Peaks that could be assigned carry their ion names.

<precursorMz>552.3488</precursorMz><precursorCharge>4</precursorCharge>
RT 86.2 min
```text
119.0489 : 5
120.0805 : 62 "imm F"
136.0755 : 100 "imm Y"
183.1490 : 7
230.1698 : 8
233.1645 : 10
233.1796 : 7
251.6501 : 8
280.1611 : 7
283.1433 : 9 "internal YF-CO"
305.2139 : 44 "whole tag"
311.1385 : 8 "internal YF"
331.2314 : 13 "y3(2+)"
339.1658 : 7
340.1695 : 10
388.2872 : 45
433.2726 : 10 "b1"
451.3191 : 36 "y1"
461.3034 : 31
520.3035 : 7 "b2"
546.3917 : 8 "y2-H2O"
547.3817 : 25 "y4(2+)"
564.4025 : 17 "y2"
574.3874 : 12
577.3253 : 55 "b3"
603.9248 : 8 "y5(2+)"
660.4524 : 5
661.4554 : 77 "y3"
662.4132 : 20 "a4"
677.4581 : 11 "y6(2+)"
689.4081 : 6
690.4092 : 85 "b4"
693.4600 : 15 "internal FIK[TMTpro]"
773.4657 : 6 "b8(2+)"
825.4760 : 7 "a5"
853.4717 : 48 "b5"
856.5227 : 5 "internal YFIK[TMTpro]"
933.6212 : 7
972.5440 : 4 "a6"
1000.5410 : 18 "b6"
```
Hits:
* [TMTpro]-QSGLYFIK[TMTpro]PLK[TMTpro] - almost certain, 99%
PTMs: a TMTpro tag on the N-terminus, a TMTpro tag on K8 and a TMTpro tag on K11
Elemental formula: C87[13C]21H175N17[15N]6O24
Precursor mass error: -2.1 ppm
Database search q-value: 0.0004
From protein: Fibrinogen gamma chain (FGG, P02679)
Residues: 189-199
Taxon: Homo sapiens
Precursor neutral mass: 2205.366 Da

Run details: The sample was obtained from Homo sapiens. Enzymatic digestion was performed using trypsin. MS instrument: Orbitrap Exploris 480 | fragmentation: HCD.